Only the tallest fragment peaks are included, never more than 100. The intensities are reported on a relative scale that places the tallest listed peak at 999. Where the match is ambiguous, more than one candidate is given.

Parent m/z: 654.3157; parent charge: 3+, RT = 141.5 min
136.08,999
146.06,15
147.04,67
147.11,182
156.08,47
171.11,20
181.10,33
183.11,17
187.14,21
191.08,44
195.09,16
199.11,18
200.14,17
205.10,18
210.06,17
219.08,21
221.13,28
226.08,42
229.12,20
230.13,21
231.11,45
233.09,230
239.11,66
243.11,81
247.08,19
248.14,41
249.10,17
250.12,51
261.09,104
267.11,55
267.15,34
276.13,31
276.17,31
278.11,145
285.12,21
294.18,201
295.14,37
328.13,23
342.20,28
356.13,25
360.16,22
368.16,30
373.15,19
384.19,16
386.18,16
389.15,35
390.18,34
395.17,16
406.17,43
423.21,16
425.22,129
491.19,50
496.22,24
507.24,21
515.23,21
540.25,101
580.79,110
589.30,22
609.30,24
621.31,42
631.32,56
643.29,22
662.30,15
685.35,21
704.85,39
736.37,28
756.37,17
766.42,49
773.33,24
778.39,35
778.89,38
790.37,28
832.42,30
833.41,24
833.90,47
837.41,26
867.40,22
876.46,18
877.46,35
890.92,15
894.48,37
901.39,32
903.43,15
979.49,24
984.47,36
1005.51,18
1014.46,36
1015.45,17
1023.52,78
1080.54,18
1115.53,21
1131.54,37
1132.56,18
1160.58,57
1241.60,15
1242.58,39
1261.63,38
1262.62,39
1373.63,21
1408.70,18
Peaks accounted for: 136.08 = immonium Y; 147.11 = y1; 219.08 = internal DM-CO; 229.12 = internal LD; 239.11 = internal TH; 243.11 = internal NQ; 247.08 = internal DM; 248.14 = internal QF-CO; 249.10 = internal HE-H2O; 250.12 = a2; 261.09 = b2-NH3; 267.11 = internal HE; 267.15 = internal FF-CO; 276.13 = internal QF; 276.17 = y2-H2O; 278.11 = b2; 294.18 = y2; 295.14 = internal FF; 342.20 = internal LLD; 360.16 = internal LDM; 368.16 = internal THE; 386.18 = internal FTH; 389.15 = b3-NH3; 395.17 = internal HEQ; 406.17 = b3; 423.21 = internal QFF; 425.22 = y3; 496.22 = internal THEQ; 515.23 = internal FTHE; 540.25 = y4; 580.79 = y9 2+; 631.32 = y10 2+; 704.85 = y11 2+; 766.42 = y6; 778.39 = y12 2+; 778.89 = y12 2+ 13C; 833.41 = y13-H2O 2+; 833.90 = y13-NH3 2+; 876.46 = y7-H2O; 877.46 = y7-NH3; 890.92 = y14-NH3 2+; 894.48 = y7; 1005.51 = y8-H2O; 1023.52 = y8; 1160.58 = y9; 1261.63 = y10; 1408.70 = y11
Leading candidate: YNQFFTHEQLLDMFK
Conf.: 99%
Other contenders: none close
Mods: none
Elemental formula: C92H129N21O25S
Calculated mass: 1959.9189 Da
Precursor mass error: +3.2 ppm
Bond coverage: 12 of 14
Stretches of unproven order: Y1-N2

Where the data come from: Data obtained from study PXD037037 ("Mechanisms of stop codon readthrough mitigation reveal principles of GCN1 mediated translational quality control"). Species listed for the study: Caenorhabditis elegans and Homo sapiens. Enzymatic digestion was performed using trypsin. Recorded with HCD fragmentation (instrument: Q Exactive HF).